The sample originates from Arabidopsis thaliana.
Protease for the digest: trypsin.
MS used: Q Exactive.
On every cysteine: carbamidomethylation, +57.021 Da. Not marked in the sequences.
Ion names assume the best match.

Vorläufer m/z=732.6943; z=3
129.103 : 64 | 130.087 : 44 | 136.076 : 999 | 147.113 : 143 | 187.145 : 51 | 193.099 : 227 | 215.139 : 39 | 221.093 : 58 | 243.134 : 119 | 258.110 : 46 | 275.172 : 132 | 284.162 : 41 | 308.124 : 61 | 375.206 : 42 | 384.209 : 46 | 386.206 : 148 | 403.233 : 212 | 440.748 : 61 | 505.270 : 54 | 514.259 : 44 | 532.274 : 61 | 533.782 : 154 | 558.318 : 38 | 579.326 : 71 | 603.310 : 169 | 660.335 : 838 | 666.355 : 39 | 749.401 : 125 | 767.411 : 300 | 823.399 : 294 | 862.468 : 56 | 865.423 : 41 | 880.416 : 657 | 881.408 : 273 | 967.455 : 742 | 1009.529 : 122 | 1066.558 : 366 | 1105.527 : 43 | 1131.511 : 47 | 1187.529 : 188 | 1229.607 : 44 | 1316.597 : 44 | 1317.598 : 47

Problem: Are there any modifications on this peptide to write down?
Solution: None.

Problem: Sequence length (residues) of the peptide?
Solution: It contains 21 residues.

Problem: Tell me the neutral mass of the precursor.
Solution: 2195.061 Da. Working: subtract the proton mass 1.00728 from the m/z, then multiply by 3.

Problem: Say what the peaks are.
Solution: y1-H2O = 129.103, y1-NH3 = 130.087, immonium Y = 136.076, y1 = 147.113, TI-CO internal = 187.145, GY-CO internal = 193.099, TI internal = 215.139, GY internal = 221.093, EL internal = 243.134, EQ internal = 258.110, y3 = 275.172, GYS internal = 308.124, b7-H2O++ = 375.206, b7++ = 384.209, y4-NH3 = 386.206, y4 = 403.233, b8++ = 440.748, b9++ = 505.270, y5-H2O = 514.259, y5 = 532.274, b10++ = 533.782, b5 = 579.326, y6 = 603.310, y7 = 660.335, b6 = 666.355, b7-H2O = 749.401, b7 = 767.411, y8 = 823.399, b8-H2O = 862.468, y9 = 880.416, y10 = 967.455, b9 = 1009.529, b10 = 1066.558, y12 = 1187.529, b11 = 1229.607, y13 = 1316.597, y13 13C = 1317.598

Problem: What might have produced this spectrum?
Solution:
1) KAHELSTIEGYSGYGAEQGAK, 0.99

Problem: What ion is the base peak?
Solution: The peak at m/z 136.076 belongs to immonium Y, i.e. the immonium ion of tyrosine.

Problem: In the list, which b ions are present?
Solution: b5, b6, b7, b8, b9, b10 and b11.

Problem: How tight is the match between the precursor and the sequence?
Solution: The m/z should be 732.6904 in theory, so the error is +5.3 ppm.

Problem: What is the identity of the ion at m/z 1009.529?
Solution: The signal at m/z 1009.529 is annotated b9: the first 9 residues (KAHELSTIE), charge 1+.